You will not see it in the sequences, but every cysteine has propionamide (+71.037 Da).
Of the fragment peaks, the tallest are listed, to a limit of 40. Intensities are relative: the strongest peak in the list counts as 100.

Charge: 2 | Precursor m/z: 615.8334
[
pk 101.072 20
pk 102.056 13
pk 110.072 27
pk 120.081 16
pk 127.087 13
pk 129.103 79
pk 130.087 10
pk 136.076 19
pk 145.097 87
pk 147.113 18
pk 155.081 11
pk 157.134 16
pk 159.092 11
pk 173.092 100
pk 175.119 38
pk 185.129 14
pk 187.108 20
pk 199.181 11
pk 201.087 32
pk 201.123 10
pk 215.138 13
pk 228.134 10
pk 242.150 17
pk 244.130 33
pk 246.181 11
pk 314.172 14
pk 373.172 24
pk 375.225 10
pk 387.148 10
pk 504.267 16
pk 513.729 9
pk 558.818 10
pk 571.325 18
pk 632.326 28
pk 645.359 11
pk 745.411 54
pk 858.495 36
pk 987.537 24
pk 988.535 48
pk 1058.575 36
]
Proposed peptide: TAAEIIQEEVK
Est. probability: 99%
Theoretical neutral mass: 1229.6503 Da | Intensity explained: 67% | Observed mass: 1229.652 Da | Residues whose order the peaks leave open: T1-A2
Labelled peaks:
147.113 → y1
246.181 → y2
375.225 → y3
504.267 → y4
632.326 → y5
745.411 → y6
858.495 → y7
987.537 → y8
1058.575 → y9
173.092 → b2
244.130 → b3
373.172 → b4
129.103 → y1-H2O
130.087 → y1-NH3
155.081 → b2-H2O
145.097 → a2
201.087 → int. AE
242.150 → int. IQ
314.172 → int. AEI
101.072 → immonium Q
102.056 → immonium E

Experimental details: Proteins were proteolysed with trypsin. Recorded on Q Exactive.